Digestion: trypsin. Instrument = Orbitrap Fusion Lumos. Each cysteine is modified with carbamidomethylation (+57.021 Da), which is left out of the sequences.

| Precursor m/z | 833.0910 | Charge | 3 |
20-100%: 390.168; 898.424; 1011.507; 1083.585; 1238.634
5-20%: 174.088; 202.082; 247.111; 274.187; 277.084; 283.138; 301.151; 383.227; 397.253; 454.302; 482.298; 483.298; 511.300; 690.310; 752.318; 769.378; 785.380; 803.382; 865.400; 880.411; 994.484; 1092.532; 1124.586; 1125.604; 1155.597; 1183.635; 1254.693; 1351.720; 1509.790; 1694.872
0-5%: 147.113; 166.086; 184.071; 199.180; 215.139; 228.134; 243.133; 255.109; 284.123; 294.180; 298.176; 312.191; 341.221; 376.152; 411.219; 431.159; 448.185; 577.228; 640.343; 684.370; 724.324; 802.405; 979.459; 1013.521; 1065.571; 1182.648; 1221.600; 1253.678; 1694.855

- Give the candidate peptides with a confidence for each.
  NSVM[Oxidation]ELIANGTLNILEEENHIK
Confidence in the match: 99%

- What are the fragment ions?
  147.113 -> y1, 174.088 -> a2, 184.071 -> b2-18, 202.082 -> b2, 215.139 -> int. TL, 228.134 -> int. LN, 243.133 -> int. EL, 247.111 -> int. VM[Oxidation], 277.084 -> int. M[Oxidation]E, 283.138 -> b3-18, 284.123 -> b3-17, 301.151 -> b3, 376.152 -> int. VM[Oxidation]E, 390.168 -> int. M[Oxidation]EL, 397.253 -> y3, 431.159 -> b4-17, 448.185 -> b4, 454.302 -> int. LNIL, 511.300 -> y4, 577.228 -> b5, 640.343 -> y5, 690.310 -> b6, 769.378 -> y6, 785.380 -> b7-18, 880.411 -> y7-18, 898.424 -> y7, 994.484 -> y8-17, 1011.507 -> y8, 1124.586 -> y9, 1221.600 -> y10-17, 1238.634 -> y10, 1351.720 -> y11, 1509.790 -> y13, 1694.872 -> y15

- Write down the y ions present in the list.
  y1, y3, y4, y5, y6, y7, y8, y9, y10, y11, y13 and y15.